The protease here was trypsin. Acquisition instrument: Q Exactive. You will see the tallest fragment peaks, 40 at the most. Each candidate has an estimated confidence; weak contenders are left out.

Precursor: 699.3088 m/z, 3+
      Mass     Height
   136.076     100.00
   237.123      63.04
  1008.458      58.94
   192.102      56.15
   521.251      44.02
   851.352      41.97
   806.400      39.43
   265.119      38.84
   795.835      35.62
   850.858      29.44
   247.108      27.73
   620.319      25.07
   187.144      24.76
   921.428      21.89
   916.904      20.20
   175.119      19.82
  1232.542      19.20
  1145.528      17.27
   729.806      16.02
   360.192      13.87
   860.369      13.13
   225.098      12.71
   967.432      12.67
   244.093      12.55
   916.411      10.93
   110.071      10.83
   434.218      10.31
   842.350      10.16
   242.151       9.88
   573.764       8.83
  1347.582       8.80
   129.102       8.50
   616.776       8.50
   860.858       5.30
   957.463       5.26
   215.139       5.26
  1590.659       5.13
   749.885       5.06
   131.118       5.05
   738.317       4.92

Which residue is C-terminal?
The residue is arginine (R).

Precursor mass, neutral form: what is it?
2094.905 Da = 3 × (m/z − 1.00728).

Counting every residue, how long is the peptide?
17 residues in total.

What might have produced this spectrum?
YTIQDQDSHSDWVSC(+57.02)VR [0.99]

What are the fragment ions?
* 110.071 = imm(H)
* 136.076 = imm(Y)
* 175.119 = y1
* 187.144 = internal TI-CO
* 215.139 = internal TI
* 225.098 = internal SH
* 237.123 = a2
* 242.151 = internal IQ
* 244.093 = internal QD
* 247.108 = b2-H2O
* 265.119 = b2
* 360.192 = b3-H2O
* 434.218 = y3
* 521.251 = y4
* 616.776 = y10^2
* 620.319 = y5
* 729.806 = b12-H2O^2
* 738.317 = y12^2
* 795.835 = y13^2
* 806.400 = y6
* 850.858 = y14-H2O^2
* 851.352 = y14-NH3^2
* 916.411 = y15^2
* 916.904 = y15^2 M+1
* 921.428 = y7
* 1008.458 = y8
* 1145.528 = y9
* 1232.542 = y10
* 1347.582 = y11
* 1590.659 = y13

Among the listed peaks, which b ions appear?
b2.

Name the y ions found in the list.
y1, y3, y4, y5, y6, y7, y8, y9, y10, y11, y12, y13 and y15.

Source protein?
Uncharacterized protein (LOC101245737, A0A3Q7J9P2), residues 141 to 157.

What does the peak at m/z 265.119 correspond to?
The signal at m/z 265.119 is annotated b2: the first 2 residues (YT), charge 1+.